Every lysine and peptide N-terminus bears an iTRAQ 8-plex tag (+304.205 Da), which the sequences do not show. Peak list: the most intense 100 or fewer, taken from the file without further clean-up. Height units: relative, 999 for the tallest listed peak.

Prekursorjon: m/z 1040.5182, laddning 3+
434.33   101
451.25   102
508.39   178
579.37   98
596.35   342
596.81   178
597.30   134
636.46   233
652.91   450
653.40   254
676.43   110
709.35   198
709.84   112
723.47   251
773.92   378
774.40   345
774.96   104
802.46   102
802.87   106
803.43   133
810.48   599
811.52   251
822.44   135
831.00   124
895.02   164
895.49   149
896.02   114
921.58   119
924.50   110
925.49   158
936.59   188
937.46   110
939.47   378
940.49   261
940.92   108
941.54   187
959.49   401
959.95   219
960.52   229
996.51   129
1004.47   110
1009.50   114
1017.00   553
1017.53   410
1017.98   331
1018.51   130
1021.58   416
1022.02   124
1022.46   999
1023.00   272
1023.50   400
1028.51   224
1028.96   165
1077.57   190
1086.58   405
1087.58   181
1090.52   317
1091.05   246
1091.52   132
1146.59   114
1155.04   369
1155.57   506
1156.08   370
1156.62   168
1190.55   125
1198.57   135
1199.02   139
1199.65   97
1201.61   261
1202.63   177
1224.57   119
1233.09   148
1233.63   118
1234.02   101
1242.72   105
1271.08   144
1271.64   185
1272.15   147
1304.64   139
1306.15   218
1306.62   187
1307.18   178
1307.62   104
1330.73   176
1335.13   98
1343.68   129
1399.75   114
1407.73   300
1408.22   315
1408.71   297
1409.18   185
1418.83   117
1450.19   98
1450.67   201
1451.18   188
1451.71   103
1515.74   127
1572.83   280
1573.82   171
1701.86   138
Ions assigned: 451.25 = y1, 508.39 = y2, 579.37 = y3, 636.46 = y4, 723.47 = y5, 810.48 = y6, 939.47 = y7, 1086.58 = y8, 1201.61 = y9, 1330.73 = y10, 1022.46 = y17^2, 1090.52 = y18^2, 1343.68 = y22^2, 676.43 = b3, 1077.57 = b6, 596.35 = b7^2, 1304.64 = b8, 652.91 = b8^2, 709.35 = b9^2, 773.92 = b10^2, 802.87 = b11^2, 831.00 = b12^2, 895.49 = b13^2, 959.95 = b14^2, 1017.53 = b15^2, 1155.57 = b17^2, 1199.02 = b18^2, 1242.72 = b19^2, 1271.08 = b20^2, 1306.62 = b21^2, 1399.75 = b9-18, 434.33 = b1 or y1-17, 811.52 = y6 iso1, 1087.58 = y8 iso1, 1202.63 = y9 iso1
Peptide matches:
1. EIETYHNLLEGGQ(deam)EDFESSGAGK - leaning
2. EIETYHN(deam)LLEGGQEDFESSGAGK - doubtful
3. EIETYHNLLEGGQEDFESSGAGK isolated at M+1 - doubtful
Organism: Homo sapiens

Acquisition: The biological material was derived from Homo sapiens. Affinity capture interactome study identifying human brain proteins that bind somatostatin. Biotinylated SST28, SST14 and a truncated control peptide (SST14Δ7–10) were used as baits on streptavidin beads with frontal lobe extracts from three non-dementia brains; eluates were iTRAQ 8-plex labelled and pooled for relative quantitation. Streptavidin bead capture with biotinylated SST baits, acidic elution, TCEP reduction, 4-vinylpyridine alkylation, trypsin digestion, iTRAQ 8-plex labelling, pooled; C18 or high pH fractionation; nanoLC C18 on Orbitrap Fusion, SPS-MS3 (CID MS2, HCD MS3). Recorded for this sample: material: brain frontal lobe extract; clinical group: non-dementia postmortem; extract: streptavidin affinity capture eluate with biotinylated somatostatin peptide baits; mixed baits: SST28, SST14, SST14Δ7–10 control. Protease: trypsin. The spectra come from Orbitrap Fusion ETD, and fragmentation was by CID. Fragments were measured at unit resolution, so match them within 0.5 m/z.